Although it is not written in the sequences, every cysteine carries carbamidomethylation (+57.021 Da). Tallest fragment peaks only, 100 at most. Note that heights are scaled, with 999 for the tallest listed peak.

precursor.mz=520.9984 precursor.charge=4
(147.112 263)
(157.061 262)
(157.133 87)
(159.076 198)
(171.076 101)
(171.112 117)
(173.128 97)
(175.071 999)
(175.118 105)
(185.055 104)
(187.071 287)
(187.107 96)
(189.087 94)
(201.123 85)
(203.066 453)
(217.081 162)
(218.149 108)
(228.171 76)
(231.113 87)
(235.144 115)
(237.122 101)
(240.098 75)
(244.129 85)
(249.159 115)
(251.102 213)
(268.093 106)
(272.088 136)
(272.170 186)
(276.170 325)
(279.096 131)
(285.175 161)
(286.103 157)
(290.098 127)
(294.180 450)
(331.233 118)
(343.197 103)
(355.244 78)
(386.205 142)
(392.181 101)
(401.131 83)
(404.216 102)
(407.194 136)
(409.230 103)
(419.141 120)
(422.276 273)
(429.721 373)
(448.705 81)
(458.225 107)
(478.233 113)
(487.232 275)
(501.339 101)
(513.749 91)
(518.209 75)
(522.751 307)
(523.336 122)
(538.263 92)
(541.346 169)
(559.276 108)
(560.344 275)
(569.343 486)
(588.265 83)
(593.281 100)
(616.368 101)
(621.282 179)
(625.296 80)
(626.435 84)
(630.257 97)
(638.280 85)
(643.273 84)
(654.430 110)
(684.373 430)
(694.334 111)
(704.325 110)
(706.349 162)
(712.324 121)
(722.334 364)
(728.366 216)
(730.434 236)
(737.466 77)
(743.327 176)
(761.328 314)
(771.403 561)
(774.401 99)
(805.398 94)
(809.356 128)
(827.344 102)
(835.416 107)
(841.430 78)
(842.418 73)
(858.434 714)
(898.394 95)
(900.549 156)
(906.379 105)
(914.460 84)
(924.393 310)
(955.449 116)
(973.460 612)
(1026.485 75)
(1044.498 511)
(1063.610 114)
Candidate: DSTDVKDYIADSSDFKFK, 99%
Modified residues: none | Elemental formula: C92H137N21O34 | Calculated monoisotopic mass: 2079.9637 Da | Precursor mass error: +0.4 ppm | Matched intensity: 63% | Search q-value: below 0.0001 | Taxon: Streptococcus mutans
Assignments: 147.112 y1; 159.076 internal-AD-CO; 171.076 internal-ST-H2O; 175.071 a2; 185.055 b2-H2O; 187.071 internal-AD; 189.087 internal-ST; 203.066 b2; 217.081 internal-TD; 228.171 internal-VK; 244.129 internal-KD; 251.102 internal-DY-CO; 272.088 internal-DSS-H2O; 276.170 y2-H2O; 279.096 internal-DY; 285.175 y4++; 286.103 b3-H2O; 290.098 internal-DSS; 294.180 y2; 343.197 internal-DVK; 386.205 y6++; 392.181 internal-DYI; 401.131 b4-H2O; 407.194 internal-KDY; 419.141 b4; 422.276 y3; 429.721 y7++; 458.225 internal-DVKD; 478.233 y8-H2O++; 487.232 y8++; 513.749 y9-H2O++; 518.209 b5; 522.751 y9++; 538.263 internal-DFKF; 569.343 y4; 684.373 y5; 743.327 b7-H2O; 761.328 b7; 771.403 y6; 858.434 y7; 906.379 b8-H2O; 924.393 b8; 955.449 y8-H2O; 973.460 y8; 1026.485 y9-H2O; 1044.498 y9

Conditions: Sampled organism(s): Streptococcus mutans serotype C. The sample: material: cytoplasmic membrane; medium: Terleckyj defined medium; genotype: srtA deletion. Protein digestion was performed with trypsin. Spectra were acquired on Q Exactive HF.